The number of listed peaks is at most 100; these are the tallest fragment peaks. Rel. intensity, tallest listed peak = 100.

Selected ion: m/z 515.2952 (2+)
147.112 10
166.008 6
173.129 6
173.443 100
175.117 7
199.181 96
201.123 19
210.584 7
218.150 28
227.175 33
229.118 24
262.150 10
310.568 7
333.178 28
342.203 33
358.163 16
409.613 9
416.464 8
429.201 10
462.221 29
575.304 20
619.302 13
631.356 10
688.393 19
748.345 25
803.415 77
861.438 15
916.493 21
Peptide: IIDIIEDAK
Estimated confidence: confident, 99%
Mods: none; Formula: C46H80N10O16; Error: +0.5 ppm; Intensity explained: 67%; Bond coverage: 8 of 8; Protein match: DNA polymerase III subunit delta' (CD630_35490, Q181E8); Residues whose order the peaks leave open: none
Explained peaks:
mz,ion
147.11,y1
199.18,a2
201.12,y2-NH3
218.15,y2
227.18,b2
229.12,int. ID
333.18,y3
342.20,b3
358.16,int. IED
429.20,int. IEDA
462.22,y4
575.30,y5
688.39,y6
803.42,y7
916.49,y8

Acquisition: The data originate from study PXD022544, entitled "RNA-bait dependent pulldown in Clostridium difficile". This sample is of Clostridioides difficile 630 origin. The sample: strain: 630; material: cell lysate; extract: RNA-bait pull-down eluate (streptavidin beads). Digestion: trypsin. Instrument used: Orbitrap Fusion. Fragmentation used: HCD.